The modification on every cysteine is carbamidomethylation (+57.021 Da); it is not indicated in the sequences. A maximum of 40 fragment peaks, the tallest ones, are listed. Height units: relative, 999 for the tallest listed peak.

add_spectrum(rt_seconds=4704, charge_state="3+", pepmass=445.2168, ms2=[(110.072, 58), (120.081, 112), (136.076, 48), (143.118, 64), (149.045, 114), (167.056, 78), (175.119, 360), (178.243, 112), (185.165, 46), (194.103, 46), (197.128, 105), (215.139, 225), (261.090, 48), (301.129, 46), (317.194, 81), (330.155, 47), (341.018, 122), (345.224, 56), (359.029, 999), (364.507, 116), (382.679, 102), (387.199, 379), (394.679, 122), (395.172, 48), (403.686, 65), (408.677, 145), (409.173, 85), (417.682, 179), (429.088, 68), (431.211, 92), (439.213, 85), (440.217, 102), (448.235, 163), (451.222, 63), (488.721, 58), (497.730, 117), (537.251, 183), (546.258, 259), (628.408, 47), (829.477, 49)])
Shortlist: {"ELPDVIEIPDR with a calcium ion in place of two protons (+37.947 Da); the site is not settled": "40%", "other": "60%"}
Precursor neutral mass: 1332.629 Da
Fragment ions: y1 (175.119); y3^2+ (194.103); a2 (215.139); y9^3+ (364.507); y3 (387.199); prec-18^3+ (439.213); y8-18^2+ (488.721); y8^2+ (497.730); y9-18^2+ (537.251); y9^2+ (546.258)

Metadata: Source species: Moorella thermoacetica ATCC 39073. Conditions of this sample: strain: ATCC 39073. The proteins had been digested by trypsin. Setup: Orbitrap Fusion Lumos, HCD.